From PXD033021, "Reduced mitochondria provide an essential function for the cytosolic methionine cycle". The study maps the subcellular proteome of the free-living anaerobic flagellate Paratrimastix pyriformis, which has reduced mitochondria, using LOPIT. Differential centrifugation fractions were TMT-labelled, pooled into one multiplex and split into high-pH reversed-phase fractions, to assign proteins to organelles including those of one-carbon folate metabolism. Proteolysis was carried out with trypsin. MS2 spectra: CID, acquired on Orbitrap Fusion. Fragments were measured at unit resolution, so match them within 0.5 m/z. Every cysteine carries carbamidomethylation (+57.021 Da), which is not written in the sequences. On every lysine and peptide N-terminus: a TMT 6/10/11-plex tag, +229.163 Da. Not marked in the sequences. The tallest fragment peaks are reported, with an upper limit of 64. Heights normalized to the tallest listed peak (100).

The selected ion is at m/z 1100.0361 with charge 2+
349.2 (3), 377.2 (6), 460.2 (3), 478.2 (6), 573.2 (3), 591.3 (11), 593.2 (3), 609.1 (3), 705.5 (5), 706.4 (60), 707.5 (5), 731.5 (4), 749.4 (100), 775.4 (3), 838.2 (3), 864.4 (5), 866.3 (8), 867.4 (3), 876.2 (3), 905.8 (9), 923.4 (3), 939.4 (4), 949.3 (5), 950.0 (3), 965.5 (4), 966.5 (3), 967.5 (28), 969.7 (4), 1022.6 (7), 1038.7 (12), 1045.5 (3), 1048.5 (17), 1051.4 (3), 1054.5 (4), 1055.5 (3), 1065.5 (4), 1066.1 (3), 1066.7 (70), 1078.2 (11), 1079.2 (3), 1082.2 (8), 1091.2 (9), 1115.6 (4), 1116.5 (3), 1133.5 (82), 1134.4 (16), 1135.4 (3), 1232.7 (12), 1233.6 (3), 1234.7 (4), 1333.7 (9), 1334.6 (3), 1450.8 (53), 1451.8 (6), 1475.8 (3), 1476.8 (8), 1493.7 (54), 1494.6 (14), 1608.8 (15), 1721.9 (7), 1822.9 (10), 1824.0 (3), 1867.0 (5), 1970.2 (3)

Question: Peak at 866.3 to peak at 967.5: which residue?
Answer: They sit 101.2 apart, and that matches threonine (T) (residue mass 101.0).

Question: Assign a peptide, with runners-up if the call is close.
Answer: FTLDCTVPATDGVMEASR 0.99

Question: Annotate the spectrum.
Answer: 349.2 is a1, 377.2 is b1, 460.2 is b2-H2O, 478.2 is b2, 591.3 is b3, 593.2 is y5, 706.4 is b4, 707.5 is b4 M+1, 731.5 is y7-H2O, 749.4 is y7, 864.4 is y8, 866.3 is b5, 867.4 is b5 M+1, 939.4 is a6, 965.5 is y9, 966.5 is y9 M+1, 967.5 is b6, 1038.7 is a7, 1048.5 is b7-H2O, 1066.7 is b7, 1091.2 is parent-H2O 2+, 1115.6 is y11-H2O, 1133.5 is y11, 1134.4 is y11 M+1, 1232.7 is y12, 1233.6 is y12 M+1, 1234.7 is b9, 1333.7 is y13, 1334.6 is y13 M+1, 1450.8 is b11, 1451.8 is b11 M+1, 1475.8 is y14-H2O, 1476.8 is y14-NH3, 1493.7 is y14, 1494.6 is y14 M+1, 1608.8 is y15, 1721.9 is y16, 1822.9 is y17, 1824.0 is y17 M+1, 1867.0 is b15

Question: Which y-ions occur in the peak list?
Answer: y5, y7, y8, y9, y11, y12, y13, y14, y15, y16 and y17.

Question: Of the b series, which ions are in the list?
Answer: b1, b2, b3, b4, b5, b6, b7, b9, b11 and b15.